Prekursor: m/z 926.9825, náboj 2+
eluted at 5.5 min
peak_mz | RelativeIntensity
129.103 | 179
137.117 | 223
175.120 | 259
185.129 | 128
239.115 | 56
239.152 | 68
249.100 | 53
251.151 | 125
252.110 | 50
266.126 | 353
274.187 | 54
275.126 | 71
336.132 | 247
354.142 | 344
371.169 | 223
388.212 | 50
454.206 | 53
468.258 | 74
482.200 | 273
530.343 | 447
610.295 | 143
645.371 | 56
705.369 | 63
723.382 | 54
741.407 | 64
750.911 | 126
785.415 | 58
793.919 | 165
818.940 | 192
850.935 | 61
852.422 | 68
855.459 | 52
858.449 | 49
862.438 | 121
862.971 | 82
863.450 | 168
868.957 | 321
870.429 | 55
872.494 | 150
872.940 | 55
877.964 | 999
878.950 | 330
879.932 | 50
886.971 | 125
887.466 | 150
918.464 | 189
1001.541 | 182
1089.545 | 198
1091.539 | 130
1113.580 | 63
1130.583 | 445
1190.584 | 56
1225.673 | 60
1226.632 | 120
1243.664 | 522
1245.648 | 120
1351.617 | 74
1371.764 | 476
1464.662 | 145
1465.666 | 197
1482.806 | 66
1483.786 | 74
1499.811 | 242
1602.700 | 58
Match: SEHQKLEENIDNIKR
Reliability: 99%
Mods: none | Elemental formula: C77H129N25O28 | Matched intensity: 48% | From protein: DNA repair protein RAD50 (RAD50, Q92878) | Position in protein: 1055-1069 | Organism: Homo sapiens
Fragment ions: y1+ 175.120, int. HQ 266.126, b3-H2O+ 336.132, b3+ 354.142, a4+ 454.206, b4+ 482.200, y4+ 530.343, b5+ 610.295, y5+ 645.371, b6-H2O+ 705.369, b6+ 723.382, y12-H2O++ 741.407, y13++ 818.940, b7+ 852.422, y7+ 872.494, precursor-NH3++ 918.464, y8+ 1001.541, y9+ 1130.583, b10-H2O+ 1190.584, y10-NH3+ 1226.632, y10+ 1243.664, y11+ 1371.764, y12-NH3+ 1482.806, y12+ 1499.811

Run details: Species of origin: Homo sapiens. Sample details: material: cultured colon cancer cells; method: Q Exactive LC-MS/MS. Proteins were subjected to digestion with trypsin. The data were collected using HCD fragmentation.